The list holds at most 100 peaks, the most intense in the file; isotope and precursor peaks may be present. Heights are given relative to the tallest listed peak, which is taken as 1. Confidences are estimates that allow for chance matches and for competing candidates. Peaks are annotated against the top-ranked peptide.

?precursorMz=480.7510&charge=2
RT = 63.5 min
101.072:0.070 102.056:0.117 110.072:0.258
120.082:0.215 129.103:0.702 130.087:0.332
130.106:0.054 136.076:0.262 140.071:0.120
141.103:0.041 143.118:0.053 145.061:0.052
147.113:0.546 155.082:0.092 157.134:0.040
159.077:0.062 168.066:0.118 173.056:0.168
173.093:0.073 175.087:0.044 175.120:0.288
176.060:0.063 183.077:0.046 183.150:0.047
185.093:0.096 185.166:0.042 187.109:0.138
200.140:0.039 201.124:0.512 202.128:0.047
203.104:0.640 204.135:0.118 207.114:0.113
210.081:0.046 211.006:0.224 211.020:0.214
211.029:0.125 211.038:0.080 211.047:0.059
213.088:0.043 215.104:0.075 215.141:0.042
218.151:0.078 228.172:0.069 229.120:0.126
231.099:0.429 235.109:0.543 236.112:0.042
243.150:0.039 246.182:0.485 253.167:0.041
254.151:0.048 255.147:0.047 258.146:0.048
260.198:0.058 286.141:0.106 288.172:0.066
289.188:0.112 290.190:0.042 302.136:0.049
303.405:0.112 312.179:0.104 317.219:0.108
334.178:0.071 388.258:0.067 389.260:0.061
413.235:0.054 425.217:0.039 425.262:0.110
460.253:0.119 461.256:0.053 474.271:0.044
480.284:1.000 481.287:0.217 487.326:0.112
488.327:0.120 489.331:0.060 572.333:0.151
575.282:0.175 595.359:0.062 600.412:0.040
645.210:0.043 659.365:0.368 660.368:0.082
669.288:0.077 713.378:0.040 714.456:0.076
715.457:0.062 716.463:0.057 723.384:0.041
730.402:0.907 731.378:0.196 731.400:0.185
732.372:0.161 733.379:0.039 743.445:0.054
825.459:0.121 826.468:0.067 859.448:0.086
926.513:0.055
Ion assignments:
175.120  y1 +R
312.179  y2 +H
425.262  y3 +L
572.333  y4 +F
659.365  y5 +S
730.402  y6 +A
859.448  y7 +E
231.099  b2 +TE
302.136  b3 +A
713.378  y6-NH3
213.088  b2-H2O
203.104  a2
102.056  Imm-E
110.072  Imm-H
120.082  Imm-F
660.368  y5 13C
731.400  y6 13C
Rank 1: TEASFLHR
Estimated confidence: very strong, 99%
Precursor mass error: +5.2 ppm; Bond coverage: 7 of 7; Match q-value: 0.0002; From protein: GM14286p (Pdp, Q9W3Q1); Protein positions: 77-84; Taxon: Drosophila melanogaster; Measured neutral mass: 959.487 Da
Probable second peptide in the scan: DGANIVVAAK (2+, m/z 479.27): y1 147.113, b2 173.056, y2 218.151, y3 289.188, y4 388.258, y5 487.326, y6 600.412, y7 714.456

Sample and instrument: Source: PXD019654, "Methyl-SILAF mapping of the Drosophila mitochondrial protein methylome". Source species: Drosophila melanogaster. Protein cleavage by trypsin. MS2 fragmentation method: HCD.